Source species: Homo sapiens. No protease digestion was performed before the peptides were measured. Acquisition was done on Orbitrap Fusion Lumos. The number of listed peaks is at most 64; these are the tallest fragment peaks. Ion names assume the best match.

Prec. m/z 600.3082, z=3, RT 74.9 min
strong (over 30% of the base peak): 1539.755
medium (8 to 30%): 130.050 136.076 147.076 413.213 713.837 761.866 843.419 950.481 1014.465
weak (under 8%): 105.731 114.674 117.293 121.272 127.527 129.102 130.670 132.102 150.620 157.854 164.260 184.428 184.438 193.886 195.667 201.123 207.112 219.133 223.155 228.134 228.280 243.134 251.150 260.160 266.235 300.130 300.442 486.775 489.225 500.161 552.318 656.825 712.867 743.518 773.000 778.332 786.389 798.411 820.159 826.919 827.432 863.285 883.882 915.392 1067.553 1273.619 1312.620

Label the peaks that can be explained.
{"y1+ +Q": 147.076, "y2+ +L": 260.160, "y10+": 1273.619, "y13++ +NAI": 786.389, "y14++ +N": 843.419, "b2+ +IN": 228.134, "b4+ +NA": 413.213, "b12++": 712.867, "b13+ +D": 1539.755, "b14++ +L": 826.919, "y1-NH3+": 130.050, "y2-NH3+": 243.134, "b13-NH3++": 761.866, "internal NNA": 300.130, "immonium Y": 136.076}

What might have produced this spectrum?
INNAIVHYRDDLDLQ
Confidence in the match: 0.99

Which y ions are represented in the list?
y1, y2, y10, y13 and y14.

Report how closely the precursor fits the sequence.
m/z calculated: 600.3076. Resulting error: +1.0 ppm.